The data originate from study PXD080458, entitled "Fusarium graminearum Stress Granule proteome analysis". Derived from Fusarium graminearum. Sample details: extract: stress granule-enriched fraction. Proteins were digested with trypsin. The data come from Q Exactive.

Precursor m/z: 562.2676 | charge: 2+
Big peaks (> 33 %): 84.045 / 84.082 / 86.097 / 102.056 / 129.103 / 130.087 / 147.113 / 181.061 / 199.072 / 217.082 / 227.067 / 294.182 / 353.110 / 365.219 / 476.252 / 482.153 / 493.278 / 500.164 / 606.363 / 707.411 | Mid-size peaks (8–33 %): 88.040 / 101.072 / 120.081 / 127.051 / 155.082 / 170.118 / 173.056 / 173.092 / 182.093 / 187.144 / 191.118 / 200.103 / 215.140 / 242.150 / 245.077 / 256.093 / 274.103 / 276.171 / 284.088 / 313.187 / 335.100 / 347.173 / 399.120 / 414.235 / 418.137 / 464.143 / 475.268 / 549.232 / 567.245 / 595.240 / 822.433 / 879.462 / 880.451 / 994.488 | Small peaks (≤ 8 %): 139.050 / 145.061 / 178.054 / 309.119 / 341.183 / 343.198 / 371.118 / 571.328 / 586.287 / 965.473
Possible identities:
1) EDGDTLQAFK: 0.99
Chemical formula: C48H74N12O19 | Share of listed intensity explained: 75% | Backbone bonds with an ion: 9 of 9 | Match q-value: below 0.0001 | Protein match: Uncharacterized protein (FUG_LOCUS122077, A0A4U9F712) | Position in protein: 204-213 | Organism: Gibberella zeae | Residues the ladder does not order: none
Assigned peaks: 147.113 = y1+, 294.182 = y2+, 365.219 = y3+, 493.278 = y4+, 606.363 = y5+, 707.411 = y6+, 822.433 = y7+, 879.462 = y8+, 994.488 = y9+, 245.077 = b2+, 129.103 = y1-H2O+, 130.087 = y1-NH3+, 276.171 = y2-H2O+, 475.268 = y4-H2O+, 476.252 = y4-NH3+, 227.067 = b2-H2O+, 284.088 = b3-H2O+, 399.120 = b4-H2O+, 500.164 = b5-H2O+, 102.056 = a1+, 217.082 = a2+, 274.103 = a3+, 145.061 = int(DG-CO), 173.056 = int(DG), 187.144 = int(TL-CO), 200.103 = int(QA), 215.140 = int(TL), 242.150 = int(LQ), 313.187 = int(LQA), 343.198 = int(TLQ), 347.173 = int(QAF), 414.235 = int(TLQA), 84.045 = imm E-H2O, 84.082 = imm K-NH3, 86.097 = imm L/I, 88.040 = imm D, 101.072 = imm Q, 120.081 = imm F